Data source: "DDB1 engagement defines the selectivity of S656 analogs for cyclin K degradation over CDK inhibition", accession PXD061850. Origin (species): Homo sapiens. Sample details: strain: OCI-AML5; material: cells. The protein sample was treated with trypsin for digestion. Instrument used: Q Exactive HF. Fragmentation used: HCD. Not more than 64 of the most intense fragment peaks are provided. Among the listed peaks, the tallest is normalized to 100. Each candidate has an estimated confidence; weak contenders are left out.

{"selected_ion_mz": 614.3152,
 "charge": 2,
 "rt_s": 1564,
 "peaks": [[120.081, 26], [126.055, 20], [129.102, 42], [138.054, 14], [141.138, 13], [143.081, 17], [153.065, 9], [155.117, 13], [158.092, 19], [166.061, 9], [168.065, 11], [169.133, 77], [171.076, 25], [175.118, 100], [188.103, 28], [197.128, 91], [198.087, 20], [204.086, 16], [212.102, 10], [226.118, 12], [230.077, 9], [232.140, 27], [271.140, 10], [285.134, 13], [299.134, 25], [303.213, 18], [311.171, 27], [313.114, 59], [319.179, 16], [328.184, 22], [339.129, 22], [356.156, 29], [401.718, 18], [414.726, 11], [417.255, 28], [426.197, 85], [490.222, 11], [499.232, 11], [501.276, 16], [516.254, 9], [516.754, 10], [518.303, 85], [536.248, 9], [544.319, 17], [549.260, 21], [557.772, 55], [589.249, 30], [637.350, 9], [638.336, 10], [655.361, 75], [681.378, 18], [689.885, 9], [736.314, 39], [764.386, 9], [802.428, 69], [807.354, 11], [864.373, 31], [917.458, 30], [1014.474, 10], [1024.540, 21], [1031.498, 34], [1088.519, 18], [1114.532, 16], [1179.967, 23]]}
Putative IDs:
* (+26.02)-LGNDFHTNKR (80%)
* anything else (20%)
Observed mass: 1226.616 Da
Marked peaks: [(175.118, "y1+"), (197.128, "b2+"), (518.303, "y4+"), (426.197, "b4+"), (169.133, "a2+"), (655.361, "y5+"), (802.428, "y6+"), (1031.498, "y8+"), (917.458, "y7+"), (417.255, "y3+"), (311.171, "b3+"), (120.081, "immonium F"), (328.184, "y5++"), (158.092, "y1-NH3+"), (303.213, "y2+"), (401.718, "y6++"), (1088.519, "y9+"), (501.276, "y4-NH3+"), (319.179, "y5-H2O++"), (285.134, "FH internal"), (638.336, "y5-NH3+"), (516.754, "y8++ isotope"), (1014.474, "y8-NH3+"), (536.248, "y9-NH3++"), (230.077, "ND internal"), (637.350, "y5-H2O+"), (516.254, "y8++")]